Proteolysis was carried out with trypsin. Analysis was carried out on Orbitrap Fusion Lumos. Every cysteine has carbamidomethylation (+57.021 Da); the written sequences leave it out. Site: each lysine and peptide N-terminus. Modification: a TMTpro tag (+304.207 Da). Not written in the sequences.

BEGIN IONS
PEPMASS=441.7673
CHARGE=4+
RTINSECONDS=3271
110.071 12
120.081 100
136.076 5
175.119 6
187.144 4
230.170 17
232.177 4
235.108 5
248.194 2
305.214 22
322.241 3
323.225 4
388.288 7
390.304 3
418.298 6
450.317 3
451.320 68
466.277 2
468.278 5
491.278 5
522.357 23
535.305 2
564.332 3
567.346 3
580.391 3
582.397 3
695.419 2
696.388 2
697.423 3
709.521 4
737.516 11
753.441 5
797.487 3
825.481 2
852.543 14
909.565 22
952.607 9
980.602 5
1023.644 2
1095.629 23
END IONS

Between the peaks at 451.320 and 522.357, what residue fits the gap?
The distance between the peaks is 71.037, which fits the residue mass of alanine (A), 71.037.

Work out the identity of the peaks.
| m/z | ion |
|---|---|
| 120.081 | imm F |
| 305.214 | cleaved tag |
| 451.320 | y(1) |
| 522.357 | y(2) |
| 709.521 | a(1) |
| 737.516 | b(1) |
| 852.543 | b(2) |
| 909.565 | b(3) |
| 952.607 | a(4) |
| 980.602 | b(4) |
| 1095.629 | b(5) |

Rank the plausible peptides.
KDGADFAK (secure, 99%)

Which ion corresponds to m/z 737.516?
m/z: 737.516 | Ion: b(1) | Description: the first residue (K), charge 1+

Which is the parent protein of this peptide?
Fructose-bisphosphate aldolase C (Aldoc, P05063), residues 140 to 147 (other genes whose proteins hold it: 2).

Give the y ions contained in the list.
y1 and y2.

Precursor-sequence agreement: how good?
The m/z calculates to 441.7673, so the error is +0.1 ppm.